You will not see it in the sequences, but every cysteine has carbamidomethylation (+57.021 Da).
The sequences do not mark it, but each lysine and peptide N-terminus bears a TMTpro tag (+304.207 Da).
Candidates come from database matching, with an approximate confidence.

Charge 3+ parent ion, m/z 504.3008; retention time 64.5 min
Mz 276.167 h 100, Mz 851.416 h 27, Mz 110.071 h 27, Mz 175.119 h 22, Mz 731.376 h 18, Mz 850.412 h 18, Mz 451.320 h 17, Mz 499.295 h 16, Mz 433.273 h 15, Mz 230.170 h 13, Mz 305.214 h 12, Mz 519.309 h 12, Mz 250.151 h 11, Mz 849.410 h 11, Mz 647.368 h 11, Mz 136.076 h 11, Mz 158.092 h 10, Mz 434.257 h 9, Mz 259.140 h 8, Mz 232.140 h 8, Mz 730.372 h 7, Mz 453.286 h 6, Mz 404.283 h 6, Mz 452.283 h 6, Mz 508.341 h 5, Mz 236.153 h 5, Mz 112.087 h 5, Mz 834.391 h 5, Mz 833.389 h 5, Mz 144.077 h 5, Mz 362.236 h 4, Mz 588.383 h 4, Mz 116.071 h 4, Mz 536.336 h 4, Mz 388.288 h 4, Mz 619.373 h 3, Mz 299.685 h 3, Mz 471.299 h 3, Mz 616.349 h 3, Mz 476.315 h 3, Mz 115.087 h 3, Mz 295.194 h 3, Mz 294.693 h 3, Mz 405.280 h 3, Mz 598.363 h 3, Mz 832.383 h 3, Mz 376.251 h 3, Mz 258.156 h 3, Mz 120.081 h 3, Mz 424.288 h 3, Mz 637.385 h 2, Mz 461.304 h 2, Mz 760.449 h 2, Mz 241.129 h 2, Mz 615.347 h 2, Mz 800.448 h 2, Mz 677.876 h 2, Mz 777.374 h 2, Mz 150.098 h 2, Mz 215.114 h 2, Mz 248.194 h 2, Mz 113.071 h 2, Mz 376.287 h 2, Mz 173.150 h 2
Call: GHVIYEGK
Probability correct: 0.99
Other possibilities: none
Mass error: +0.3 ppm
Intensity explained: 23%
Backbone bonds with an ion: 7 of 7
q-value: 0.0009
Peak assignments:
m/z 451.320: y1
m/z 508.341: y2
m/z 637.385: y3
m/z 800.448: y4
m/z 362.236: b1
m/z 499.295: b2
m/z 250.151: b2²⁺
m/z 598.363: b3
m/z 299.685: b3²⁺
m/z 619.373: y3-H2O
m/z 471.299: a2
m/z 110.071: imm H
m/z 136.076: imm Y
m/z 305.214: whole tag

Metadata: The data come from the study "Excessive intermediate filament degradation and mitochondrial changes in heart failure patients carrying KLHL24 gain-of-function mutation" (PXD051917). Biological source: Homo sapiens. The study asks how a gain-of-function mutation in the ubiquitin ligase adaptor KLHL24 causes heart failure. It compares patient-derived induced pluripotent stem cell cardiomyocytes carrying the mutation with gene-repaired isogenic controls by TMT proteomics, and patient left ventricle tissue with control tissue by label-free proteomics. The digesting enzyme was trypsin. Fragmentation was carried out by HCD, with Orbitrap Exploris 480 as the instrument.